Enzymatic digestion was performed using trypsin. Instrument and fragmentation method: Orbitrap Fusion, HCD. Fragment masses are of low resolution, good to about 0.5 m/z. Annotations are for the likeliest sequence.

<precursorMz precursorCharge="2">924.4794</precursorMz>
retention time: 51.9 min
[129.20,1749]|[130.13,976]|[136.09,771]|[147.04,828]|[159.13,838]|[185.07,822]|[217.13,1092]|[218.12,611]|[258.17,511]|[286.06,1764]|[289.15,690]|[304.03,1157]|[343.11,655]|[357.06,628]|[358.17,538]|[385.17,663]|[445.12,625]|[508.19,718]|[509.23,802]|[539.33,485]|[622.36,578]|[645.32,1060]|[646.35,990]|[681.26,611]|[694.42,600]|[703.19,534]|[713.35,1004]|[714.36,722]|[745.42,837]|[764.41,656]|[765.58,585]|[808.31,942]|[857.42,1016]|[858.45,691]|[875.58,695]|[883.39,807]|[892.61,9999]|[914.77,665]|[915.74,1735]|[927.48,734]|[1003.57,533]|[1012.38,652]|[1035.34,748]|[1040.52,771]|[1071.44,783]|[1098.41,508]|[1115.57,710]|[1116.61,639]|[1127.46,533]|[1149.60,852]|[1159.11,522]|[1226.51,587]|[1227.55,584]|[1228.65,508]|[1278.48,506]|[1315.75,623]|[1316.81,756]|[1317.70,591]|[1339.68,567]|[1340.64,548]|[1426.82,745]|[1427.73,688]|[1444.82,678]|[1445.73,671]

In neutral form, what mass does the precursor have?
With 1.00728 as the proton mass, (m/z − 1.00728) × 2 = 1846.944 Da.

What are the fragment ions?
* 147.04 = y(1) +K
* 218.12 = y(2) +A
* 622.36 = y(6)
* 808.31 = y(8) +GE
* 343.11 = b(3) +VSR
* 713.35 = b(7)
* 927.48 = b(9) +TI
* 1040.52 = b(10) +I
* 1226.51 = b(12) +GE
* 1339.68 = b(13) +L
* 1426.82 = b(14) +S
* 129.20 = y(1)-H2O
* 159.13 = a(2)
* 509.23 = y(5) or b(5)-H2O
* 915.74 = precursor-H2O(2+)
* 1340.64 = b(13) 13C
* 1427.73 = b(14) 13C

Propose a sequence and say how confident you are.
VSRPSADTIIGELSGM(+15.99)AK
Est. probability: 0.99

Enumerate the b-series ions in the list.
b3, b7, b9, b10, b12, b13 and b14.

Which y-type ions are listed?
y1, y2, y6 and y8.